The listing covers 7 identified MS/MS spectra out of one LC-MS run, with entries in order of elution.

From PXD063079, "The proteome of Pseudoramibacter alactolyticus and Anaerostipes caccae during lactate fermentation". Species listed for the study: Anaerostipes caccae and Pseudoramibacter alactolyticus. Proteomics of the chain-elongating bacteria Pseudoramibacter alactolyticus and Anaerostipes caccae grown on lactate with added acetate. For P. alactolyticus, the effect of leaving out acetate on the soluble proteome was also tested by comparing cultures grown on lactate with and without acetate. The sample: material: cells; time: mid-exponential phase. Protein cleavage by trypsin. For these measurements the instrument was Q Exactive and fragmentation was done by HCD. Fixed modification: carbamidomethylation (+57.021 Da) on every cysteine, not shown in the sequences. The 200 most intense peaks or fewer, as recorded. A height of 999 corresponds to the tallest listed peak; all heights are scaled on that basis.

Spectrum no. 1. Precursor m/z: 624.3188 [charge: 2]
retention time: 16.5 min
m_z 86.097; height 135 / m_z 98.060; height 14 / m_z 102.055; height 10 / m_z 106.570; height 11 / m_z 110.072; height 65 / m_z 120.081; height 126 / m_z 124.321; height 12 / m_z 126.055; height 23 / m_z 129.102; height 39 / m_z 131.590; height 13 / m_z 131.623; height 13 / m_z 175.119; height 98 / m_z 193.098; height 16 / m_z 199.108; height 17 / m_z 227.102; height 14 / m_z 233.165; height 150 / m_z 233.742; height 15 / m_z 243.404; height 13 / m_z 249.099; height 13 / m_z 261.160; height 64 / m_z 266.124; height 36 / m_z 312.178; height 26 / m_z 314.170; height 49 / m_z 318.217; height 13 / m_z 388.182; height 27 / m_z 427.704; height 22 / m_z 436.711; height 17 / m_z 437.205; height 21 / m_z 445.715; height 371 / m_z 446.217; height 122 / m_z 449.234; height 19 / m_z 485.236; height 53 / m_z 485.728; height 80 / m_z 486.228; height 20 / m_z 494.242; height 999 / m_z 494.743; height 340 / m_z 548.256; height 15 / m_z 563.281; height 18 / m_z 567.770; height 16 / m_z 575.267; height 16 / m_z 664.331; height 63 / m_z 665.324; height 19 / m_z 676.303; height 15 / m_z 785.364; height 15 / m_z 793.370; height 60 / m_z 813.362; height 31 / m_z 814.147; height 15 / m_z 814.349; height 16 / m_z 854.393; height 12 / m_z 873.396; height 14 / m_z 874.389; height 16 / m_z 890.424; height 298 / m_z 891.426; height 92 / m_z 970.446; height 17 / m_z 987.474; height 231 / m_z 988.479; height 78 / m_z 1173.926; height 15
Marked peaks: 175.119 = y1 | 312.178 = y2 | 449.234 = y3 | 563.281 = y4 | 664.331 = y5 | 793.370 = y6 | 890.424 = y7 | 445.715 = y7++ | 987.474 = y8 | 494.242 = y8++ | 567.770 = y9++ | 261.160 = b2 | 388.182 = y6-H2O++ | 873.396 = y7-NH3 | 436.711 = y7-H2O++ | 437.205 = y7-NH3++ | 970.446 = y8-NH3 | 485.236 = y8-H2O++ | 485.728 = y8-NH3++ | 233.165 = a2 | 199.108 = int(PE-CO) | 227.102 = int(PE) | 676.303 = int(PPETNH) | 86.097 = L/I immonium | 102.055 = E immonium | 110.072 = H immonium | 120.081 = F immonium | 446.217 = y7++ iso1 | 486.228 = y8-NH3++ iso1 | 494.743 = y8++ iso1 | 891.426 = y7 iso1 | 988.479 = y8 iso1
Candidate sequences:
  IFPPETNHHR, 0.99

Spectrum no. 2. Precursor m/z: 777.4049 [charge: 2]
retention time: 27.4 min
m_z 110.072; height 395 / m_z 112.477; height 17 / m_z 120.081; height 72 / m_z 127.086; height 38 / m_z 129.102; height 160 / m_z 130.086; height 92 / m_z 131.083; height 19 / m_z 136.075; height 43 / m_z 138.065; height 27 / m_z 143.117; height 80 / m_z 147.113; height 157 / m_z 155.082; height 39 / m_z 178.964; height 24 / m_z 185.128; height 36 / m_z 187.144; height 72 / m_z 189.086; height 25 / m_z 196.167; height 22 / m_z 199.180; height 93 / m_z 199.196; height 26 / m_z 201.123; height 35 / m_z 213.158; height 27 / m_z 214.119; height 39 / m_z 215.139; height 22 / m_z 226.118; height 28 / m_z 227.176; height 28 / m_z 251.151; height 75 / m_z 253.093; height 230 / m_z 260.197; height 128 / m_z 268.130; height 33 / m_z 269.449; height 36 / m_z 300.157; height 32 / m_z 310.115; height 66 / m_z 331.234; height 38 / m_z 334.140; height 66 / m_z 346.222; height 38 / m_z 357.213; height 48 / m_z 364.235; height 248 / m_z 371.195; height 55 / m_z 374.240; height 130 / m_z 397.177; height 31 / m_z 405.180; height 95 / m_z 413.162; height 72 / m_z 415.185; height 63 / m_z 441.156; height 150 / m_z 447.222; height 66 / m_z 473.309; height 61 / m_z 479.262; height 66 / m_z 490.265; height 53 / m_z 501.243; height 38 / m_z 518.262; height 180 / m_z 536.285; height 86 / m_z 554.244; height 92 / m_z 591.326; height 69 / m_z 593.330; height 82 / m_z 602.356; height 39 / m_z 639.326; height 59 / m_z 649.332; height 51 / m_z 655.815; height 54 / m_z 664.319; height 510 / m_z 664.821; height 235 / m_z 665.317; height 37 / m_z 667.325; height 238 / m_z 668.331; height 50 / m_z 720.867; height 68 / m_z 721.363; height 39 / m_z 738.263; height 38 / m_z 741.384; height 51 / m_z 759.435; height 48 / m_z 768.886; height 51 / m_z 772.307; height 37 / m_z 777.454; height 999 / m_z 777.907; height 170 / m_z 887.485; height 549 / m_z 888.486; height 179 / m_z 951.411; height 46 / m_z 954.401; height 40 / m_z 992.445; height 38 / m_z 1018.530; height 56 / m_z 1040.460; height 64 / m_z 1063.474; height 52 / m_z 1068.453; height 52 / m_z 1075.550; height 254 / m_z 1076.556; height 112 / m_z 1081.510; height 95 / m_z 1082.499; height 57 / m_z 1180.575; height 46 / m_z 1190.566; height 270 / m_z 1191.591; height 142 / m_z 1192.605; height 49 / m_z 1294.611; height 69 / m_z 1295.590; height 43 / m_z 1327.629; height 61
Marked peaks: 147.113 = y1 | 260.197 = y2 | 374.240 = y3 | 473.309 = y4 | 602.356 = y5 | 887.485 = y8 | 1018.530 = y9 | 1075.550 = y10 | 1190.566 = y11 | 1327.629 = y12 | 664.319 = y12++ | 720.867 = y13++ | 227.176 = b2 | 364.235 = b3 | 479.262 = b4 | 536.285 = b5 | 667.325 = b6 | 1081.510 = b10 | 1180.575 = b11 | 1294.611 = b12 | 129.102 = y1-H2O | 130.086 = y1-NH3 | 357.213 = y3-NH3 | 655.815 = y12-NH3++ | 346.222 = b3-H2O | 199.180 = a2 | 639.326 = a6 | 768.886 = p-NH3++ | 189.086 = int(ST) | 214.119 = int(VN) | 251.151 = int(LH) | 253.093 = int(HD) | 310.115 = int(HDG) | 415.185 = int(PSTE) | 441.156 = int(HDGM) | 110.072 = H immonium | 664.821 = y12++ iso1 | 665.317 = y12++ iso2 | 668.331 = b6 iso1 | 721.363 = y13++ iso1 | 888.486 = y8 iso1 | 1076.556 = y10 iso1
Candidate sequences:
  LLHDGMPSTEVNLK, 0.99

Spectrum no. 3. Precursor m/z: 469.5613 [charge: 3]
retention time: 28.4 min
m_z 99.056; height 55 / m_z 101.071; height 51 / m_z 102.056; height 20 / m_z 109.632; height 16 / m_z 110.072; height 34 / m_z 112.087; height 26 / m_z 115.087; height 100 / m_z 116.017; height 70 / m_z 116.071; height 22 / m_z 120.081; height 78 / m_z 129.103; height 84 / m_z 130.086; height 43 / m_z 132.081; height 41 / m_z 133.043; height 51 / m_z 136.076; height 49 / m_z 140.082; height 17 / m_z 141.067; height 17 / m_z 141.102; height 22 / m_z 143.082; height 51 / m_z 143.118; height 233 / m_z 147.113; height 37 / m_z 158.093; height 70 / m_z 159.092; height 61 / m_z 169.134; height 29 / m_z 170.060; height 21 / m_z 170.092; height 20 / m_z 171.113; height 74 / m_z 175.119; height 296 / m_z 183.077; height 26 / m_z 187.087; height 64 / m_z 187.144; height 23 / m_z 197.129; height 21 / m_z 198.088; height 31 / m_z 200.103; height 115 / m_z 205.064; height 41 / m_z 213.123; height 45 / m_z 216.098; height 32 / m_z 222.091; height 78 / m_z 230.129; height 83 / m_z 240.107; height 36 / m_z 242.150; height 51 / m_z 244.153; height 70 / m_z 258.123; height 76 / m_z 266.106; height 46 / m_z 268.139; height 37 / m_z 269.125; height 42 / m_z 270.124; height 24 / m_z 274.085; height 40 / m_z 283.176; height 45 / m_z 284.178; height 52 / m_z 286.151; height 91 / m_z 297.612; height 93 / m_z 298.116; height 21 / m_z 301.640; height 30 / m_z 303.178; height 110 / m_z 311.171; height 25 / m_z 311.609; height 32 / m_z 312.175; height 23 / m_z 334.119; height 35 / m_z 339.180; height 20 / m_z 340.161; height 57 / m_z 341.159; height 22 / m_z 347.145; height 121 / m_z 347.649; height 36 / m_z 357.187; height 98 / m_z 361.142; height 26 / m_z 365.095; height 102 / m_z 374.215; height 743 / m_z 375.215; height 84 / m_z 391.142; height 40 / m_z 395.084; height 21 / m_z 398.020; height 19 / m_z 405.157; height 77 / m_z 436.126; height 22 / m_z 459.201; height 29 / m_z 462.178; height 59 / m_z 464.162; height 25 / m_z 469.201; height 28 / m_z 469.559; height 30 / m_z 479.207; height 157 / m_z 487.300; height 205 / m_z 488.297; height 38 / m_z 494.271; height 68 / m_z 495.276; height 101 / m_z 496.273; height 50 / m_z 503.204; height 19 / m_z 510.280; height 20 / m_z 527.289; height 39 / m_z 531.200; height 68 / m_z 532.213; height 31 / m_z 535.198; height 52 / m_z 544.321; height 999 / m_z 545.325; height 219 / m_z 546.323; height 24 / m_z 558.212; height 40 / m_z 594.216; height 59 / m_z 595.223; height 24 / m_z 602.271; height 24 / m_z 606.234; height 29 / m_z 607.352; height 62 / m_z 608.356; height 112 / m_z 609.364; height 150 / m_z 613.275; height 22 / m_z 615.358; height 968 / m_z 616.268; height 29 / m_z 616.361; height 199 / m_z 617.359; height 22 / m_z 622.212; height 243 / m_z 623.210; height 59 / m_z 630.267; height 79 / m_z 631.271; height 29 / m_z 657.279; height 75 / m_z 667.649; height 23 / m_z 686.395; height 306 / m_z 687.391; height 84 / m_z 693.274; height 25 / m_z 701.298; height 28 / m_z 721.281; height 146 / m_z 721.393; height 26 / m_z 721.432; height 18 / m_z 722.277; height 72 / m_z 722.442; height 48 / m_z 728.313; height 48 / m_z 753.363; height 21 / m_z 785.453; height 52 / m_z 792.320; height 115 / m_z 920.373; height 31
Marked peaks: 175.119 = y1 | 303.178 = y2 | 374.215 = y3 | 487.300 = y4 | 244.153 = y4++ | 544.321 = y5 | 615.358 = y6 | 686.395 = y7 | 258.123 = b2 | 405.157 = b3 | 462.178 = b4 | 622.212 = b5 | 721.281 = b6 | 792.320 = b7 | 920.373 = b9 | 158.093 = y1-NH3 | 286.151 = y2-NH3 | 357.187 = y3-NH3 | 527.289 = y5-NH3 | 341.159 = b3-CH4SO | 558.212 = b5-CH4SO | 657.279 = b6-CH4SO | 230.129 = a2 | 594.216 = a5 | 469.559 = p+++ | 115.087 = int(AA-CO) | 143.082 = int(AA) | 143.118 = int(VA-CO) | 171.113 = int(VA) | 200.103 = int(AQ) | 205.064 = int(M[+15.9949]G) | 242.150 = int(VAA) | 365.095 = int(M[+15.9949]GC) | 391.142 = int(WM[+15.9949]G) | 464.162 = int(M[+15.9949]GCV) | 101.071 = Q immonium | 112.087 = R-NH3 immonium | 133.043 = C(cam) immonium | 159.092 = W immonium | 375.215 = y3 iso1 | 545.325 = y5 iso1 | 546.323 = y5 iso2 | 595.223 = a5 iso1 | 616.361 = y6 iso1 | 617.359 = y6 iso2
Candidate sequences:
  AWM[+15.9949]GCVAAGIAQR, 0.99

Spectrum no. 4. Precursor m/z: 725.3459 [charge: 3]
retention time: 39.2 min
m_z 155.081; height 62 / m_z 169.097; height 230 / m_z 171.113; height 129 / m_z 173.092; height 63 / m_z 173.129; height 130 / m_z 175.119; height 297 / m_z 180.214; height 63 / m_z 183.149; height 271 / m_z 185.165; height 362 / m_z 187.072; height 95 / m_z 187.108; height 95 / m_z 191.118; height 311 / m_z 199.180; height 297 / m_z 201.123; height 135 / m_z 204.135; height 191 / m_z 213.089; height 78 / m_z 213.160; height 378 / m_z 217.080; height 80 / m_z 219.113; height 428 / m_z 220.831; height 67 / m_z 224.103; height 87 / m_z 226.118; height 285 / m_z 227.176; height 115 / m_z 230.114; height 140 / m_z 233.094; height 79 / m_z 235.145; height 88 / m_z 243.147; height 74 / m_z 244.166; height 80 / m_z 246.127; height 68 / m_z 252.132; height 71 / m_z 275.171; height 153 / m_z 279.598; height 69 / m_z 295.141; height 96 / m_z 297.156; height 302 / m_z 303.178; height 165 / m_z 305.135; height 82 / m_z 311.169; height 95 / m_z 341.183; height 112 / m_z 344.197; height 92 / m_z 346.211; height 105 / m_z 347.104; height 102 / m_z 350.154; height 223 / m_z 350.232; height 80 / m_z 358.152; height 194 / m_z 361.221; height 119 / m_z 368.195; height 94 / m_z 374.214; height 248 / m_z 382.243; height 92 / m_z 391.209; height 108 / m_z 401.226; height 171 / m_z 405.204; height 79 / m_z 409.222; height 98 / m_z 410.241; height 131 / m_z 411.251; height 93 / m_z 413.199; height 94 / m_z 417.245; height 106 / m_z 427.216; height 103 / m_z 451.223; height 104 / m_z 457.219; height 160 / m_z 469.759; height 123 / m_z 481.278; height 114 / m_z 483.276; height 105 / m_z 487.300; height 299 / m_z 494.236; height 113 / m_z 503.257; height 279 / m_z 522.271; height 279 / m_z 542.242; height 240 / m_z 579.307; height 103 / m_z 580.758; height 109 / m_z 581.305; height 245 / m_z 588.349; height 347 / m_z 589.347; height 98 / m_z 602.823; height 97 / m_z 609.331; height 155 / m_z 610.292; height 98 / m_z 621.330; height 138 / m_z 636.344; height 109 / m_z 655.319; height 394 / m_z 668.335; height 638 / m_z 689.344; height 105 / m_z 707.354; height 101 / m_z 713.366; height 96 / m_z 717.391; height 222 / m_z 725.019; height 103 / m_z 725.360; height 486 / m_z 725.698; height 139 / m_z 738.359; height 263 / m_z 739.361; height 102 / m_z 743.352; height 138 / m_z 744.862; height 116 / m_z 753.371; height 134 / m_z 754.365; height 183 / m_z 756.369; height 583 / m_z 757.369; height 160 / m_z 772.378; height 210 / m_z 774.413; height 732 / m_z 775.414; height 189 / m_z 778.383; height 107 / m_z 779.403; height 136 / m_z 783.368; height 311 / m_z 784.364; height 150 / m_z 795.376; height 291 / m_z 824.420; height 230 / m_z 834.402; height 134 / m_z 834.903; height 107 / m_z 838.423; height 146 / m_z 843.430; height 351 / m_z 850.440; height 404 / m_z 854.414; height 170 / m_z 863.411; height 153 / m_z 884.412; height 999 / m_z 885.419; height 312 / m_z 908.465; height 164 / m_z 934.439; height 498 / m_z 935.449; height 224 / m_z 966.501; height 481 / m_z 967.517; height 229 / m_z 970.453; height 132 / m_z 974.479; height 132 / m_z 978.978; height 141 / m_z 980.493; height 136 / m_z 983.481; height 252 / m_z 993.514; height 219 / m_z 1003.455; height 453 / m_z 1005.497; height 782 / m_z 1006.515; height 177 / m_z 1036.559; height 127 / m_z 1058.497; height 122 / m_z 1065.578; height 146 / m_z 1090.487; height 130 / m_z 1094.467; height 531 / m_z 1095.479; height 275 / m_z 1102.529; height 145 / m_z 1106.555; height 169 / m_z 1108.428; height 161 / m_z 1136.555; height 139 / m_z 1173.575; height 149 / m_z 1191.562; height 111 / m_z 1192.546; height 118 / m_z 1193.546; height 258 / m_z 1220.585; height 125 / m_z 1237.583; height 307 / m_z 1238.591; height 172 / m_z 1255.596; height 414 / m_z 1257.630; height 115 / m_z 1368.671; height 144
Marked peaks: 175.119 = y1 | 361.221 = y3 | 581.305 = y5 | 668.335 = y6 | 783.368 = y7 | 884.412 = y8 | 983.481 = y9 | 1255.596 = y12 | 1368.671 = y13 | 753.371 = y14++ | 863.411 = y16++ | 219.113 = b2 | 350.154 = b3 | 1191.562 = b11 | 344.197 = y3-NH3 | 1237.583 = y12-H2O | 854.414 = y16-H2O++ | 451.223 = b8-H2O++ | 191.118 = a2 | 358.152 = int(GYH) | 457.219 = int(VGYH) | 885.419 = y8 iso1 | 1238.591 = y12-H2O iso1
Candidate sequences:
  FAMVGYHLGNTVTDSGYVSR, 0.90

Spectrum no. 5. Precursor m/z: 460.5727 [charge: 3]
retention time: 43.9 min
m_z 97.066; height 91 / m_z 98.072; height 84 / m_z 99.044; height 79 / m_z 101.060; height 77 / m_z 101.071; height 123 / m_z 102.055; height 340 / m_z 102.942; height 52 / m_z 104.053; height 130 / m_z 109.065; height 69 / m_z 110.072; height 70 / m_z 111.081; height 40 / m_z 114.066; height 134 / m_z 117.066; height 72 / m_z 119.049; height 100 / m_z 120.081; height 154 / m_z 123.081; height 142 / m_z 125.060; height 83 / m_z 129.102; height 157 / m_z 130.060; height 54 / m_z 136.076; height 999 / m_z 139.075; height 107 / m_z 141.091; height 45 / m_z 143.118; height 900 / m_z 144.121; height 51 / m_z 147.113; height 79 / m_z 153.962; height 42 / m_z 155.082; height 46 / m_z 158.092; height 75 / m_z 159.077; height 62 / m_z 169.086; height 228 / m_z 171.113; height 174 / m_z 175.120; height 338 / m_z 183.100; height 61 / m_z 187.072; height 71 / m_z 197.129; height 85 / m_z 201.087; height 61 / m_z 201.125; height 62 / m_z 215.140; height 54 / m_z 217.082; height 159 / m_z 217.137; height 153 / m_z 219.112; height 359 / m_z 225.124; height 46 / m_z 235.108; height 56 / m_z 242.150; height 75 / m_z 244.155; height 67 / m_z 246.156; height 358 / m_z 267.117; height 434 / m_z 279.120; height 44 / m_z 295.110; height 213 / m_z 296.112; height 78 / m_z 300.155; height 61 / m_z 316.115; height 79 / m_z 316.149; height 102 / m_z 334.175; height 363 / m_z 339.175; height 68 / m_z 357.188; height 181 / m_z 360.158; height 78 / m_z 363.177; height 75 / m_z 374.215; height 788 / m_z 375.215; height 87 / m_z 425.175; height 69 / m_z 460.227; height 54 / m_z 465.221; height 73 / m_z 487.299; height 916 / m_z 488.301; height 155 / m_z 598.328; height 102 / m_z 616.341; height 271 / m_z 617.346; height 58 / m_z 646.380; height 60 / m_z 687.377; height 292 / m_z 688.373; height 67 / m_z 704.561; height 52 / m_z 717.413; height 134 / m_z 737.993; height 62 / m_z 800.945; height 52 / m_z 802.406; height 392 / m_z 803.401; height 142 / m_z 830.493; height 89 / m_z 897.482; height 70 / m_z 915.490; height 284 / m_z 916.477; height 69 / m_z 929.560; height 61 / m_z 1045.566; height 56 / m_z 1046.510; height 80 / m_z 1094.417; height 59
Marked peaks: 175.120 = y1 | 246.156 = y2 | 374.215 = y3 | 487.299 = y4 | 244.155 = y4++ | 616.341 = y5 | 687.377 = y6 | 802.406 = y7 | 915.490 = y8 | 171.113 = b2 | 334.175 = b3 | 465.221 = b4 | 158.092 = y1-NH3 | 357.188 = y3-NH3 | 598.328 = y5-H2O | 897.482 = y8-H2O | 143.118 = a2 | 159.077 = int(DA-CO) | 187.072 = int(DA) | 201.087 = int(AE) | 242.150 = int(LQ) | 267.117 = int(YM-CO) | 295.110 = int(YM) | 300.155 = int(LDA) | 316.115 = int(DAE) | 360.158 = int(MLD) | 101.071 = Q immonium | 102.055 = E immonium | 104.053 = M immonium | 136.076 = Y immonium | 144.121 = a2 iso1 | 296.112 = int(YM) iso1 | 375.215 = y3 iso1 | 488.301 = y4 iso1 | 617.346 = y5 iso1
Candidate sequences:
  GLYMLDAELQAR, 0.99

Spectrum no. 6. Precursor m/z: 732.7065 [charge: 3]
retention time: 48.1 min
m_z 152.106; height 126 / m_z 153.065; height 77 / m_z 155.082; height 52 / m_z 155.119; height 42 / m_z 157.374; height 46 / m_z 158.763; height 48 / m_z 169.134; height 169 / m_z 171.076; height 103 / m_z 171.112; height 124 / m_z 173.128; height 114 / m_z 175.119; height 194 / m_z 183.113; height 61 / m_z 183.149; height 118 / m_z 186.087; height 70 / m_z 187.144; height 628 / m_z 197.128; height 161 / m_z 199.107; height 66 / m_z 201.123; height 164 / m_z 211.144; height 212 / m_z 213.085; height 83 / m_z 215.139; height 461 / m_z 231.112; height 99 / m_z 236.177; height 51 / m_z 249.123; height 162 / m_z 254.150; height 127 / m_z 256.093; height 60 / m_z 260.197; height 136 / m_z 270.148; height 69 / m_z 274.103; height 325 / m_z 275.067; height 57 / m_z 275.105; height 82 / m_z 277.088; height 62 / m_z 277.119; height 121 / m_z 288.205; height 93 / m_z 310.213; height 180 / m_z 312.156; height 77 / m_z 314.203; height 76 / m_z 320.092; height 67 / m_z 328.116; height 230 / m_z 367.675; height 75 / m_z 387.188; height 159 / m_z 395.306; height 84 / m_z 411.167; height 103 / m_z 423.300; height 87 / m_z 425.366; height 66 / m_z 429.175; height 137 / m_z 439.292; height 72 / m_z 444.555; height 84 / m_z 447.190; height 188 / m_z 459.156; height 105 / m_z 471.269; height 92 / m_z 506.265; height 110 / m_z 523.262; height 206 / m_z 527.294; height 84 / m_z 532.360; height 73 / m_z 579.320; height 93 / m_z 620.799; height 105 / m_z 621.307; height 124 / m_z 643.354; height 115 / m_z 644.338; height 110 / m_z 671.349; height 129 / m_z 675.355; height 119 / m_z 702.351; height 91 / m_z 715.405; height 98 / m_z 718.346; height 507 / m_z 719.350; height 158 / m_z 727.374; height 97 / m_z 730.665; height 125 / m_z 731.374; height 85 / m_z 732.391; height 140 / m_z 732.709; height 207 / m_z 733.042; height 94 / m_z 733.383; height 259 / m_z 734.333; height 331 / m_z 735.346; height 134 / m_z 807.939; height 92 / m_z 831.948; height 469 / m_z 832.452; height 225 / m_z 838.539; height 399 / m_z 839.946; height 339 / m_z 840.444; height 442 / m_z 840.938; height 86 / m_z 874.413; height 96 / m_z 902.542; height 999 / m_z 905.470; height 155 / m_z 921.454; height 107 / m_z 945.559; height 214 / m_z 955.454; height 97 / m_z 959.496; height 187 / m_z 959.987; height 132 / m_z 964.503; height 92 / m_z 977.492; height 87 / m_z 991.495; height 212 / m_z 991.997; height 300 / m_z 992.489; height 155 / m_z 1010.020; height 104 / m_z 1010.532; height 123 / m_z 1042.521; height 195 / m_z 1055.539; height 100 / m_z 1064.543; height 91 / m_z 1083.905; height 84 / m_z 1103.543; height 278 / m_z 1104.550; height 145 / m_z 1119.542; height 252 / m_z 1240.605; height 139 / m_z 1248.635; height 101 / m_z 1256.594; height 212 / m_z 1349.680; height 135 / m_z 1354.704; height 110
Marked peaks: 260.197 = y2 | 506.265 = y4 | 718.346 = y6 | 1103.543 = y11 | 1240.605 = y12 | 620.799 = y12++ | 831.948 = y16++ | 905.470 = y17++ | 991.495 = y19++ | 215.139 = b2 | 387.188 = b4 | 959.496 = y19-CH4SO++ | 197.128 = b2-H2O | 254.150 = b3-H2O | 187.144 = a2 | 732.709 = p+++ | 256.093 = int(TGD-H2O) | 274.103 = int(TGD) | 310.213 = int(PLV) | 320.092 = int(GDM[+15.9949]) | 328.116 = int(PDD) | 423.300 = int(PLVL) | 459.156 = int(PDDM) | 275.105 = int(TGD) iso1 | 719.350 = y6 iso1 | 733.042 = p+++ iso1 | 832.452 = y16++ iso1 | 991.997 = y19++ iso1 | 1104.550 = y11 iso1
Candidate sequences:
  LTGDM[+15.9949]PLVLHGGTGIPDDMIK, 0.90

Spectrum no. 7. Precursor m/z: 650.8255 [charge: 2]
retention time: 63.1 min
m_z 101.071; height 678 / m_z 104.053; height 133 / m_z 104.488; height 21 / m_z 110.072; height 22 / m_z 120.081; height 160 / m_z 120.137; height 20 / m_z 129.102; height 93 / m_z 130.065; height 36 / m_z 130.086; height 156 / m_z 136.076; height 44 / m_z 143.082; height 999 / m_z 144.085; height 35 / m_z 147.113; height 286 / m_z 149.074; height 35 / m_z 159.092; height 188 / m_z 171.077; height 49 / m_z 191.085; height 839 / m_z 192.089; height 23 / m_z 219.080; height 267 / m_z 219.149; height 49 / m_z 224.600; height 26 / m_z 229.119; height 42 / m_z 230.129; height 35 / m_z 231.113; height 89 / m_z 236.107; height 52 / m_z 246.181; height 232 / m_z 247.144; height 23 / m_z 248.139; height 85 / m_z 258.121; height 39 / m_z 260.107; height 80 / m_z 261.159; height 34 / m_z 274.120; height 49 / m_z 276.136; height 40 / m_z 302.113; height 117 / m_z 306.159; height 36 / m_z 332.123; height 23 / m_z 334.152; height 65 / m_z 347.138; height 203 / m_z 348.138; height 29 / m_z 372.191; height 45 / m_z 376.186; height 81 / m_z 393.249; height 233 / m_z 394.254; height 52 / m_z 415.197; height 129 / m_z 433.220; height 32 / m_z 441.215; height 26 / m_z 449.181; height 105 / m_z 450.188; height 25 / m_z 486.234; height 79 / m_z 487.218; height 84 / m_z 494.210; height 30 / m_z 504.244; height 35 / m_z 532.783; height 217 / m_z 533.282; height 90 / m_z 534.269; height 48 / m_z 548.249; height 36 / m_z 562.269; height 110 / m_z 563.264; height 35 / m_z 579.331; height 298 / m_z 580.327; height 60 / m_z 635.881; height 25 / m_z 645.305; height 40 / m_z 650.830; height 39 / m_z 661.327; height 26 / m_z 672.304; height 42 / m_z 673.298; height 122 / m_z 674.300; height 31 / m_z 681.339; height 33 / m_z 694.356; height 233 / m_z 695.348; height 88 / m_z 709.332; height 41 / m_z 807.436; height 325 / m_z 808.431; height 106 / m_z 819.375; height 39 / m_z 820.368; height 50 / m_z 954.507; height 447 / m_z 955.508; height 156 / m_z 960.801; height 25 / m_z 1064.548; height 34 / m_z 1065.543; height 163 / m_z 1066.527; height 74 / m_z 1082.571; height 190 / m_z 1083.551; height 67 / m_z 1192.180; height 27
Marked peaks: 147.113 = y1 | 246.181 = y2 | 393.249 = y3 | 579.331 = y4 | 694.356 = y5 | 807.436 = y6 | 954.507 = y7 | 1082.571 = y8 | 219.080 = b2 | 347.138 = b3 | 494.210 = b4 | 129.102 = y1-H2O | 130.086 = y1-NH3 | 1064.548 = y8-H2O | 1065.543 = y8-NH3 | 532.783 = y8-H2O++ | 191.085 = a2 | 219.149 = int(FV-CO) | 229.119 = int(LD) | 247.144 = int(FV) | 248.139 = int(QF-CO) | 260.107 = int(MQ) | 261.159 = int(FL) | 274.120 = int(DW-CO) | 276.136 = int(QF) | 302.113 = int(DW) | 306.159 = int(WF-CO) | 334.152 = int(WF) | 376.186 = int(FLD) | 415.197 = int(LDW) | 433.220 = int(WFV) | 449.181 = int(DWF) | 504.244 = int(QFLD) | 548.249 = int(DWFV) | 562.269 = int(FLDW) | 101.071 = Q immonium | 104.053 = M immonium | 120.081 = F immonium | 159.092 = W immonium | 192.089 = a2 iso1 | 394.254 = y3 iso1 | 450.188 = int(DWF) iso1 | 533.282 = y8-H2O++ iso1 | 955.508 = y7 iso1
Candidate sequences:
  SMQFLDWFVK, 0.99